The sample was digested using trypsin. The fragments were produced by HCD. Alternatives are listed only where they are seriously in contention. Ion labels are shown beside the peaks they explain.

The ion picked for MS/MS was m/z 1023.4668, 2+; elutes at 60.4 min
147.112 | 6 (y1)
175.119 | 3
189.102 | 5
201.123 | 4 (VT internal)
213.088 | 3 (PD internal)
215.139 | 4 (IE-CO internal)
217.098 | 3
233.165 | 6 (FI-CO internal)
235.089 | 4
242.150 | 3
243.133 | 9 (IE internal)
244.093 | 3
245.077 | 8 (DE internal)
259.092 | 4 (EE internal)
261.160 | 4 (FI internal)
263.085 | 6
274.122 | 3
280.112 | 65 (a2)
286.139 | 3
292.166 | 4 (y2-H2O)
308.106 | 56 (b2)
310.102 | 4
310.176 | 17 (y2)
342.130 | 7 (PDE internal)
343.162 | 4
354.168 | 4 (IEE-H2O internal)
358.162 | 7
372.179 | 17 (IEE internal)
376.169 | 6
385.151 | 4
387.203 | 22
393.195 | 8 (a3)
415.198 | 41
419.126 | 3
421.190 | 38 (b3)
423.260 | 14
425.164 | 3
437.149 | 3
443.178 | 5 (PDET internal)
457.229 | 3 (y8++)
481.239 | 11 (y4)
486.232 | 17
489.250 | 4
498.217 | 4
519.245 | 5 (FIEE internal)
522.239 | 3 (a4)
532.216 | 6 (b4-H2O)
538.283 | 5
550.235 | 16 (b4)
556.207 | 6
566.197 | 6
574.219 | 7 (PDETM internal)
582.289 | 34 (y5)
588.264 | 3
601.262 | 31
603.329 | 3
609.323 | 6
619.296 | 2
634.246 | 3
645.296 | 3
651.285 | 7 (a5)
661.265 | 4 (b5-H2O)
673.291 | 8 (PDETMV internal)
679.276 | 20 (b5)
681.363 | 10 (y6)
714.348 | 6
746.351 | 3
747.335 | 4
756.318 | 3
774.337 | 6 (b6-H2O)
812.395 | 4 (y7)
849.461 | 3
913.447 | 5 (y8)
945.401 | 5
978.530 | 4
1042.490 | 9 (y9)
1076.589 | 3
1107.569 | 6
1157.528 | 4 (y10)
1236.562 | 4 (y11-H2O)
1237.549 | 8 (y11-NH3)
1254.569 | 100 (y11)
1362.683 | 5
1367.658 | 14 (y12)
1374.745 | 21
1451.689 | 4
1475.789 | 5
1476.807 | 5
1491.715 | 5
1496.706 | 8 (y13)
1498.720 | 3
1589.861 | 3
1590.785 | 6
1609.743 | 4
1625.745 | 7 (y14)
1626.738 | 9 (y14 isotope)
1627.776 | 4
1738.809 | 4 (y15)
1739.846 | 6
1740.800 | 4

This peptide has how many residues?
It contains 17 residues.

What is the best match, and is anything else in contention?
C(cam)FIEEIPDETMVTGNYK
How sure: 99%

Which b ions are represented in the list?
b2, b3, b4 and b5.

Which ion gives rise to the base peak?
mz=1254.569; ion=y11; description=the last 11 residues (PDETMVTGNYK), charge 1+